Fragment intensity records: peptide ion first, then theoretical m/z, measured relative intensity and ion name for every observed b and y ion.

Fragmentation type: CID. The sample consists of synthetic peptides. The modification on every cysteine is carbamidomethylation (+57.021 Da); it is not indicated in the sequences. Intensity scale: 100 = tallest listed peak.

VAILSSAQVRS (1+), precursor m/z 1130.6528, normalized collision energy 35
[484.313,2] b5
[489.278,1] y4
[560.315,6] y5
[571.345,4] b6
[642.382,4] b7
[647.347,7] y6
[734.379,8] y7
[770.441,13] b8
[847.463,5] y8
[869.509,11] b9
[960.547,6] y9
[1025.610,100] b10
[1031.584,3] y10

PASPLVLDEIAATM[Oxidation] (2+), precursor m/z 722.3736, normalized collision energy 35
[256.129,5] b3
[267.101,40] y2
[338.138,33] y3
[409.175,48] y4
[466.266,15] b5
[522.259,22] y5
[565.334,85] b6
[651.302,20] y6
[678.419,90] b7
[766.329,88] y7
[793.445,27] b8
[879.413,100] y8
[922.488,26] b9
[978.481,23] y9
[1035.572,99] b10
[1106.609,79] b11
[1177.646,84] b12
[1188.618,10] y11
[1278.694,47] b13

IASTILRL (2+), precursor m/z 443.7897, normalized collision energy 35
[185.128,36] b2
[272.160,10] b3
[288.203,14] y2
[351.729,6] y6^2
[373.208,6] b4
[378.242,40] b7^2
[387.248,10] y7^2
[401.287,50] y3
[486.292,24] b5
[514.371,20] y4
[599.376,6] b6
[615.419,14] y5
[702.451,100] y6
[755.477,12] b7
[773.488,12] y7

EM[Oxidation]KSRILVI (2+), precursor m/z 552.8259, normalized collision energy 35
[231.170,12] y2
[277.085,34] b2
[324.660,3] b5^2
[350.739,3] y6^2
[405.180,3] b3
[414.787,17] y7^2
[437.744,11] b7^2
[457.338,3] y4
[487.279,100] b8^2
[488.305,34] y8^2
[492.212,3] b4
[613.440,3] y5
[648.313,3] b5
[700.472,11] y6
[761.397,3] b6
[828.567,9] y7
[874.482,8] b7
[973.550,3] b8

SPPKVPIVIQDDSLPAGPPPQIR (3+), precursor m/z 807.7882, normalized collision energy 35
[354.214,4] y6^2
[382.724,2] y7^2
[466.769,42] y9^2
[509.308,2] b5
[513.314,4] y4
[523.311,4] y10^2
[530.332,2] b10^2
[587.845,2] b11^2
[610.367,9] y5
[624.341,1] y12^2
[645.359,4] b12^2
[681.854,3] y13^2
[688.875,10] b13^2
[707.420,47] y6
[719.445,2] b7
[745.884,71] y14^2
[764.441,28] y7
[793.943,6] b15^2
[818.513,3] b8
[829.462,12] b16^2
[835.478,8] y8
[857.972,27] b17^2
[906.499,4] b18^2
[931.598,7] b9
[932.531,100] y9
[955.025,2] b19^2
[957.028,4] y18^2
[1045.615,2] y10
[1059.656,3] b10
[1067.581,4] b21^2
[1124.123,10] b22^2
[1132.647,2] y11
[1167.663,1] y22^2
[1174.683,1] b11
[1362.701,1] y13
[1376.742,2] b13
[1489.826,18] b14
[1490.760,14] y14
[1714.937,2] b17

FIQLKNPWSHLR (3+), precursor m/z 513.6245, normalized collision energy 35
[175.119,10] y1
[213.135,4] y3^2
[256.651,4] y4^2
[261.160,27] b2
[288.203,5] y2
[372.724,3] b6^2
[389.218,24] b3
[398.217,37] y6^2
[421.250,49] b7^2
[425.262,5] y3
[455.238,5] y7^2
[502.302,35] b4
[519.286,4] y8^2
[557.806,2] b9^2
[575.828,52] y9^2
[626.335,6] b10^2
[630.397,1] b5
[639.857,100] y10^2
[682.877,3] b11^2
[696.399,16] y11^2
[698.373,5] y5
[744.440,7] b6
[795.426,18] y6
[1037.564,1] y8

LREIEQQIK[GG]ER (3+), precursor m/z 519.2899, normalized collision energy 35
[175.119,8] y1
[256.663,2] b4^2
[270.192,5] b2
[273.653,6] y3^2
[304.162,24] y2
[321.184,5] b5^2
[330.195,18] y4^2
[385.214,40] b6^2
[394.225,25] y5^2
[399.235,8] b3
[449.243,74] b7^2
[458.254,13] y6^2
[505.785,39] b8^2
[512.319,27] b4
[546.299,100] y3
[579.317,3] y8^2
[626.854,13] b9^2
[641.362,38] b5
[643.839,5] y9^2
[659.383,65] y4
[691.375,6] b10^2
[721.889,12] y10^2
[769.420,15] b6
[787.442,20] y5
[897.479,26] b7
[915.501,2] y6
[1010.563,7] b8

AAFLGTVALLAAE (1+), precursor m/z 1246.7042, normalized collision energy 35
[587.340,2] y6
[660.372,3] b7
[686.408,3] y7
[731.409,5] b8
[844.477,24] y9
[957.562,56] y10
[1028.614,91] b11
[1099.651,100] b12
[1104.630,3] y11

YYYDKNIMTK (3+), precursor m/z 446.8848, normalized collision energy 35
[147.113,3] y1
[246.646,1] y4^2
[248.160,2] y2
[327.134,15] b2
[367.715,4] y6^2
[379.201,10] y3
[424.185,2] b6^2
[425.229,6] y7^2
[480.727,2] b7^2
[492.285,3] y4
[506.760,100] y8^2
[546.247,1] b8^2
[588.292,24] y9^2
[596.771,2] b9^2
[605.224,2] b4
[606.328,4] y5
[733.319,1] b5
[734.423,2] y6
[847.362,1] b6

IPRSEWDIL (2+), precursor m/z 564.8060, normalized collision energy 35
[227.642,3] b4^2
[245.186,14] y2
[360.213,2] y3
[367.245,5] b3
[385.203,1] b6^2
[442.717,91] b7^2
[499.259,90] b8^2
[508.264,10] y8^2
[546.292,6] y4
[583.320,8] b5
[762.367,1] y6
[769.399,12] b6
[884.426,100] b7
[918.468,2] y7
[997.510,28] b8
[1015.521,4] y8

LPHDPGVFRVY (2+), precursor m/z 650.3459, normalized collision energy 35
[348.203,2] b3
[463.230,14] b4
[510.275,1] b9^2
[545.277,100] y9^2
[559.809,4] b10^2
[560.283,2] b5
[584.319,2] y4
[593.804,10] y10^2
[837.462,47] y7
[952.489,5] y8
[1089.548,2] y9

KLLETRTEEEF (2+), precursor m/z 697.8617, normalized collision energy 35
[242.186,4] b2
[355.270,4] b3
[421.758,1] b7^2
[424.171,1] y3
[484.313,6] b4
[486.280,5] b8^2
[550.801,26] b9^2
[585.361,2] b5
[615.322,100] b10^2
[633.814,1] y10^2
[654.262,2] y5
[741.462,7] b6
[810.363,8] y6
[842.509,4] b7
[911.411,39] y7
[971.552,14] b8
[1040.453,31] y8
[1100.595,13] b9
[1153.537,72] y9
[1229.637,4] b10
[1266.621,45] y10

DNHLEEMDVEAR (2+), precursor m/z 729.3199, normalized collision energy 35
[246.156,16] y2
[367.136,30] b3
[375.199,8] y3
[435.177,3] b7^2
[474.267,30] y4
[480.220,20] b4
[589.294,15] y5
[609.263,17] b5
[614.785,91] y10^2
[671.806,51] y11^2
[720.334,100] y6
[738.305,7] b6
[849.377,38] y7
[869.346,8] b7
[978.420,98] y8
[984.373,20] b8
[1083.441,7] b9
[1091.504,54] y9
[1212.484,14] b10
[1228.563,2] y10
[1283.521,2] b11

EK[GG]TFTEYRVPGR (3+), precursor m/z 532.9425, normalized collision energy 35
[329.193,2] y3
[372.188,2] b2
[374.217,61] y6^2
[428.262,2] y4
[438.738,7] y7^2
[489.262,100] y8^2
[507.232,3] b7^2
[562.796,23] y9^2
[584.363,1] y5
[613.320,45] y10^2
[850.394,2] b6